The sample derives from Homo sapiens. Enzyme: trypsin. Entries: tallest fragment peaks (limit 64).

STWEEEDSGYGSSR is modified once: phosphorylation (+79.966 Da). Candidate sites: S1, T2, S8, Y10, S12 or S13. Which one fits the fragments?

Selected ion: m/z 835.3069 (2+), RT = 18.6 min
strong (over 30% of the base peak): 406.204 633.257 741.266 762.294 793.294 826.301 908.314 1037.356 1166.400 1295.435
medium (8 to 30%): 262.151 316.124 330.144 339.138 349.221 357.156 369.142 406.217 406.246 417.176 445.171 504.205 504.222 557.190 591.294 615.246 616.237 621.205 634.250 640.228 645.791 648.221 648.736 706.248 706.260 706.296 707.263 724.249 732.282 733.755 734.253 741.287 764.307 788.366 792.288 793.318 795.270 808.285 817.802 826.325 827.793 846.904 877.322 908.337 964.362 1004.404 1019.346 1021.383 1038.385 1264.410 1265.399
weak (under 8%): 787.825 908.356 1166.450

Evidence: y6 at 706.260, b8 at 964.362 and b9 at 1021.383. Fits Y10. Does not fit S8. Localization to Y10 is in line with y4 at 406.204 and b10 at 1264.410; localization to S12 is not. The ion evidence from y2 at 262.151, y4 at 406.204 and b10 at 1264.410 matches a modified Y10 and not a modification on S13. The position is Y10, as in STWEEEDSGY[+79.9663]GSSR.

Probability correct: 0.99
Peak labels:
mz,ion
262.15,y2
357.16,b3-H2O
406.20,y4
417.18,int. TWE
445.17,int. WEE
504.21,b4
615.25,b5-H2O
633.26,b5
648.22,y11²⁺
706.26,y6
741.27,y12²⁺
762.29,b6
793.29,y7
826.30,p-H2O²⁺
877.32,b7
908.31,y8
964.36,b8
1019.35,y9-H2O
1021.38,b9
1037.36,y9
1166.40,y10
1264.41,b10
1295.44,y11